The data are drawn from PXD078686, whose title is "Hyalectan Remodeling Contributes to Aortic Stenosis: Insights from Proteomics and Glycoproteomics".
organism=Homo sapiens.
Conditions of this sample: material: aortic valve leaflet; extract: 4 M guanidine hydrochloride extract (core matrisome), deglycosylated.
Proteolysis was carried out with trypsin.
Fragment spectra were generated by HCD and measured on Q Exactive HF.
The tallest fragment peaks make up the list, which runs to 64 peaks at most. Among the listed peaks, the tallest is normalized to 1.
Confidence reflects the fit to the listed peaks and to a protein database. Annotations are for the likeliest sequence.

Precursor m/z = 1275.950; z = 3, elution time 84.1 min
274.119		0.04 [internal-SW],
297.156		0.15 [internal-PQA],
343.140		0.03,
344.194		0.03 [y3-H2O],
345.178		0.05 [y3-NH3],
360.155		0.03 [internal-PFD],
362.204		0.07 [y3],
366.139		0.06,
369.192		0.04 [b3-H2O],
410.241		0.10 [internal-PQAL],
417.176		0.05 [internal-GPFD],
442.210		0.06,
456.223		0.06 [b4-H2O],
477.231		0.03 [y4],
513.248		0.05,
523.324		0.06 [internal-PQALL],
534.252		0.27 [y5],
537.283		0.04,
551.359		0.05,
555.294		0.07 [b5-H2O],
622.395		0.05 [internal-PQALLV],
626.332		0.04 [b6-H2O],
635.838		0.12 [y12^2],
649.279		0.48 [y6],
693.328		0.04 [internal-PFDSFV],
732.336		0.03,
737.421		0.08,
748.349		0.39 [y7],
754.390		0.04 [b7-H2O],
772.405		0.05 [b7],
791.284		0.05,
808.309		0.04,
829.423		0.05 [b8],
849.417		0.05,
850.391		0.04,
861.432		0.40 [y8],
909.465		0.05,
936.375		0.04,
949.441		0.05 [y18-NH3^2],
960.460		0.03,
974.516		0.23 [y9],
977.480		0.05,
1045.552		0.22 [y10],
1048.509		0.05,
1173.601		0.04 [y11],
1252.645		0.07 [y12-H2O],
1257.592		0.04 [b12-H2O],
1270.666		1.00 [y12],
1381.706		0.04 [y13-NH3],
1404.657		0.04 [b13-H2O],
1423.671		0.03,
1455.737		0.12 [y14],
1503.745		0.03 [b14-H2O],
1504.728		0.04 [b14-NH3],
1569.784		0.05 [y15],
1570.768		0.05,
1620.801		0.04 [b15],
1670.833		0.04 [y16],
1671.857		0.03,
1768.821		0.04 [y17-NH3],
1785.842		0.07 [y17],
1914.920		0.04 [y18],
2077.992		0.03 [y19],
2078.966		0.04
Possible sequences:
#1 LSWSVAQGPFDSFVVQYEDTNGQPQALLVDGDQSK, confident
Chemical formula: C170H253N43O58
Calculated mass: 3824.8170 Da
Matched intensity: 84%
Cleavages seen: 19 of 34
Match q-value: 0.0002
Neutral mass: 3824.828 Da
Order not fixed by the main ion series: L1-Q7, P9-V15, G22-Q23, Q33-K35